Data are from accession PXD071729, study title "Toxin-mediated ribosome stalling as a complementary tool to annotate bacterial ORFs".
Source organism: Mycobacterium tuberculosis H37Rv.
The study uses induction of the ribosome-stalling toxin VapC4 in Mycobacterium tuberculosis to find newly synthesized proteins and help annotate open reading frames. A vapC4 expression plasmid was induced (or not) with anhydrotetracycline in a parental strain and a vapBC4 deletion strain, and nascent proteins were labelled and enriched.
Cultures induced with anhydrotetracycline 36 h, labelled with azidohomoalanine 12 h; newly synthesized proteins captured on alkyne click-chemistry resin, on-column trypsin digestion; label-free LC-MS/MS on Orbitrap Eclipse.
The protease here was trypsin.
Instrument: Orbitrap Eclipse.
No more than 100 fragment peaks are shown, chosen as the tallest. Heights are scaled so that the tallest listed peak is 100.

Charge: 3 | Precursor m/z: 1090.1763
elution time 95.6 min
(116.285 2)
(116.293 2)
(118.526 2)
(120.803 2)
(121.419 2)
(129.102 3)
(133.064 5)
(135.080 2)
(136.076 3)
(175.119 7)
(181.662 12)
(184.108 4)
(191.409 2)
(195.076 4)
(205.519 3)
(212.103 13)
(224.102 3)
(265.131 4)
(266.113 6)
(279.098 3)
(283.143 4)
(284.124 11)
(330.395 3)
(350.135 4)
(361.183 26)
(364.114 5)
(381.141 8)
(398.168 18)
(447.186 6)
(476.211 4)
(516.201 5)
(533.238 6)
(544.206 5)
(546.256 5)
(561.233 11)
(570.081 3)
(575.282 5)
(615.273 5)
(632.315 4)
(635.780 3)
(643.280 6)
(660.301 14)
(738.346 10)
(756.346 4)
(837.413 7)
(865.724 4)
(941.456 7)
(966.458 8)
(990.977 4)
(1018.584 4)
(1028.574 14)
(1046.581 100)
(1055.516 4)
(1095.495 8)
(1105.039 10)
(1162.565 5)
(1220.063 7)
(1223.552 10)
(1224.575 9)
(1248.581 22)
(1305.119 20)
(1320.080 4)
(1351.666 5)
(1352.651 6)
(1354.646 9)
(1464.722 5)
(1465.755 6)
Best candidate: not identified
Observed mass: 3267.507 Da